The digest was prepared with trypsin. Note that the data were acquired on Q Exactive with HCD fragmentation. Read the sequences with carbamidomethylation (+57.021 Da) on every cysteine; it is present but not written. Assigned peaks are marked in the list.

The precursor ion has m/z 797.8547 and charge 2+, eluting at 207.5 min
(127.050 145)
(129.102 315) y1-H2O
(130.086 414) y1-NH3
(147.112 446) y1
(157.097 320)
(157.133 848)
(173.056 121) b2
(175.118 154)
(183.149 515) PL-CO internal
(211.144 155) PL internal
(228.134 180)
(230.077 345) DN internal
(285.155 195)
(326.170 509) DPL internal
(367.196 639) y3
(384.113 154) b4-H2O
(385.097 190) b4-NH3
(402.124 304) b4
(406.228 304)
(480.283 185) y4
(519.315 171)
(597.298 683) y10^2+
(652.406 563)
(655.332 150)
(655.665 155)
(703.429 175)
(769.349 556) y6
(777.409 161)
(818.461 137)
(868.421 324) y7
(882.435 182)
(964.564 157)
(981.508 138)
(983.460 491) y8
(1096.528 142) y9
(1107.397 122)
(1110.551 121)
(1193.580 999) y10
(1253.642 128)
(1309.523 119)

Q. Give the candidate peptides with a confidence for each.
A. GDNDPLDVCEIGYK
How sure: high
Runners-up: none